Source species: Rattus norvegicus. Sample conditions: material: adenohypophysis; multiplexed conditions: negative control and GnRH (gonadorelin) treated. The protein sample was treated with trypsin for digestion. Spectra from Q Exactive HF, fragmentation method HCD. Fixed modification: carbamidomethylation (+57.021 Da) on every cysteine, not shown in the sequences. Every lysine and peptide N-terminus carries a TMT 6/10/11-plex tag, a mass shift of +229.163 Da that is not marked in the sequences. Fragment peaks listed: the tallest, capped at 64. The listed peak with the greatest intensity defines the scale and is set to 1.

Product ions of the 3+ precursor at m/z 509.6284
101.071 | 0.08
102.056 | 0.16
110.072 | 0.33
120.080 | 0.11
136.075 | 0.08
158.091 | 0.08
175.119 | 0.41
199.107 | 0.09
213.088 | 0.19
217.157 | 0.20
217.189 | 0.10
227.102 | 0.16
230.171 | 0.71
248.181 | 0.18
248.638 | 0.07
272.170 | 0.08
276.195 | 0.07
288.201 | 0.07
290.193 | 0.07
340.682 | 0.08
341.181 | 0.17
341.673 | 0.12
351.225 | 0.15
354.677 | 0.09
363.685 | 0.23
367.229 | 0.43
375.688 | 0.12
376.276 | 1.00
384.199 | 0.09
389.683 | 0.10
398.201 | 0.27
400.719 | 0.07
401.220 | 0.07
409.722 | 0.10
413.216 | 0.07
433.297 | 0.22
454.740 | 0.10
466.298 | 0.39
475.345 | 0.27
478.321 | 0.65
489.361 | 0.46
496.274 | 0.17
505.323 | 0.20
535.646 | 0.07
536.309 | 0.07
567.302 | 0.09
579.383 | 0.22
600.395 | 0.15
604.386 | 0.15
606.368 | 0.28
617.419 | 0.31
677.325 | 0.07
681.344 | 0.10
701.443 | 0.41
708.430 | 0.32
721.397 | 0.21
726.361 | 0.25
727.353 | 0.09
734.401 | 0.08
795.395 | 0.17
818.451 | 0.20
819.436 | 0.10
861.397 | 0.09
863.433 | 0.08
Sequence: EHTEVPEVK isolated at M+1 (prob. 0.75) or HEANLLPM[Oxidation]K (prob. 0.15)
Different peptides fit this precursor.
Precursor neutral mass: 1525.863 Da (M+1 peak)
Fragment matches, assuming the first: y1 at 376.276; y2 at 475.345; y3 at 604.386; y4 at 701.443; y4²⁺ at 351.225; b2 at 496.274; b2²⁺ at 248.638; b4 at 726.361; b4²⁺ at 363.685; b5²⁺ at 413.216; b4-H2O²⁺ at 354.677; imm. E at 102.056; imm. H at 110.072; whole tag at 230.171